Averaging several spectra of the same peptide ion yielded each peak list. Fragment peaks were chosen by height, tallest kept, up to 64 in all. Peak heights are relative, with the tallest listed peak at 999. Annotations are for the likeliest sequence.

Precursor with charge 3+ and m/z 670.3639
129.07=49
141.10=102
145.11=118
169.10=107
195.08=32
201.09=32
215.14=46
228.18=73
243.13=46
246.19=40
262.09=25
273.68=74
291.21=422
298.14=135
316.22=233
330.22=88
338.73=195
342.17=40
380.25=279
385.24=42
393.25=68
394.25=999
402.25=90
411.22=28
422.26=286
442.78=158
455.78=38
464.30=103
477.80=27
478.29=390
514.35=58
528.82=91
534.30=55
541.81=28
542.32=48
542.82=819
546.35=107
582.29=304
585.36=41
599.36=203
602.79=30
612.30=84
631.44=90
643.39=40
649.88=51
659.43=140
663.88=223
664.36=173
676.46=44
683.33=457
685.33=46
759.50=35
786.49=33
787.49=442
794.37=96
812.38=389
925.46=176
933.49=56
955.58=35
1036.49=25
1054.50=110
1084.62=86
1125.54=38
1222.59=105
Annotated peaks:
* 291.21 = y(1) +K(+144.10)
* 422.26 = y(2) +M
* 582.29 = y(3) +C(+57.02)
* 683.33 = y(4) +T
* 342.17 = y(4)^2
* 812.38 = y(5) +E
* 925.46 = y(6) +I
* 1054.50 = y(7) +E
* 1125.54 = y(8) +A
* 1222.59 = y(9) +P
* 546.35 = b(2) +(+144.10)-EK(+144.10)
* 273.68 = b(2)^2
* 659.43 = b(3) +L
* 330.22 = b(3)^2
* 787.49 = b(4) +Q
* 394.25 = b(4)^2
* 442.78 = b(5)^2 +P
* 955.58 = b(6) +A
* 478.29 = b(6)^2
* 1084.62 = b(7) +E
* 542.82 = b(7)^2
* 599.36 = b(8)^2 +I
* 663.88 = b(9)^2 +E
* 794.37 = y(5)-18
* 1036.49 = y(7)-18
* 602.79 = y(9)-18^2
* 385.24 = b(4)-18^2
* 534.30 = b(7)-17^2
* 631.44 = a(3)
* 759.50 = a(4)
* 664.36 = precursor-18^3
* 141.10 = int. PA-28
* 169.10 = int. PA
* 201.09 = int. AE
* 215.14 = int. EI-28
* 243.13 = int. EI
* 262.09 = int. TC(+57.02)
* 298.14 = int. PAE
* 411.22 = int. PAEI
* 514.35 = int. K(+144.10)LQ
* 145.11 = whole tag
Best hit: (+144.10)-EK(+144.10)LQPAEIETC(+57.02)MK(+144.10), confident, 98%
Mods: an iTRAQ 4-plex tag on the N-terminus, an iTRAQ 4-plex tag on K2, carbamidomethylation on C11 and an iTRAQ 4-plex tag on K13; Theoretical neutral mass: 2008.0699 Da; Explained intensity: 80%; Bond coverage: 11 of 12

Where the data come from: The specimen is from Plasmodium falciparum. The peptide ions were fragmented by HCD.